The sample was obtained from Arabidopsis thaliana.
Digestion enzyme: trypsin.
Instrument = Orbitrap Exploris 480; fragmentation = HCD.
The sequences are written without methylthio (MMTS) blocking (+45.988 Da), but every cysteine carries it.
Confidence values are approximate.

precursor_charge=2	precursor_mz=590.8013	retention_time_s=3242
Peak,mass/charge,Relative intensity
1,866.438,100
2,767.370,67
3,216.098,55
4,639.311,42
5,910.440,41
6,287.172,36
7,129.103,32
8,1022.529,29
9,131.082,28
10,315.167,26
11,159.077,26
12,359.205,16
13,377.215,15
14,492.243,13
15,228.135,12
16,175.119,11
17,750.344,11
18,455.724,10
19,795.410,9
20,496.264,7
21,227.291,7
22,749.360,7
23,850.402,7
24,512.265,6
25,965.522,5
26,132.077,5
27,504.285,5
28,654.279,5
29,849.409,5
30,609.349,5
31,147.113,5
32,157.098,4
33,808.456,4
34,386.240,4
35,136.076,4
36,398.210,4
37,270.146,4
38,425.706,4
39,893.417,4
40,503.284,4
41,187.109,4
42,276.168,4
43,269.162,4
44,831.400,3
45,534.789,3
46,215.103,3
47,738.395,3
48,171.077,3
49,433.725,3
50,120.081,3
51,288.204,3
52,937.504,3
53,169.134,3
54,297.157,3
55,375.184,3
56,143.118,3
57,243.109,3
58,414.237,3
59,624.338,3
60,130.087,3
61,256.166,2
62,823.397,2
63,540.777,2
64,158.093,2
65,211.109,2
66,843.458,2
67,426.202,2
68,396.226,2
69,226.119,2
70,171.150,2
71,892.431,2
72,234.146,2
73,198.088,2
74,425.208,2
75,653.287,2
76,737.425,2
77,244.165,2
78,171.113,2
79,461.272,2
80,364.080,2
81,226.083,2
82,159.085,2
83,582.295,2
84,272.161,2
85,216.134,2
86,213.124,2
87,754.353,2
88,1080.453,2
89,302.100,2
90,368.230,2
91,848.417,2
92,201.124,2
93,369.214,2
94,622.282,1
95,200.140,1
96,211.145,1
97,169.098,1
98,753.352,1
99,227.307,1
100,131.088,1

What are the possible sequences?
1) SAGVVQFDTTR [99%]

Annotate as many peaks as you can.
175.119: y1, 276.168: y2, 377.215: y3, 492.243: y4, 639.311: y5, 767.370: y6, 866.438: y7, 433.725: y7++, 1022.529: y9, 159.077: b2, 216.098: b3, 315.167: b4, 414.237: b5, 158.093: y1-NH3, 359.205: y3-H2O, 622.282: y5-NH3, 749.360: y6-H2O, 750.344: y6-NH3, 375.184: y6-H2O++, 849.409: y7-NH3, 425.208: y7-NH3++, 198.088: b3-H2O, 297.157: b4-H2O, 396.226: b5-H2O, 131.082: a2, 287.172: a4, 386.240: a5, 582.295: p-NH3++, 129.103: int(GV-CO), 157.098: int(GV), 200.140: int(VQ-CO), 228.135: int(VQ), 256.166: int(GVV), 120.081: immonium F

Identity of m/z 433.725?
The peak at m/z 433.725 belongs to y7++, i.e. the last 7 residues (VQFDTTR), charge 2+.

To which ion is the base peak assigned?
The peak at m/z 866.438 comes from y7, that is, the last 7 residues (VQFDTTR), charge 1+.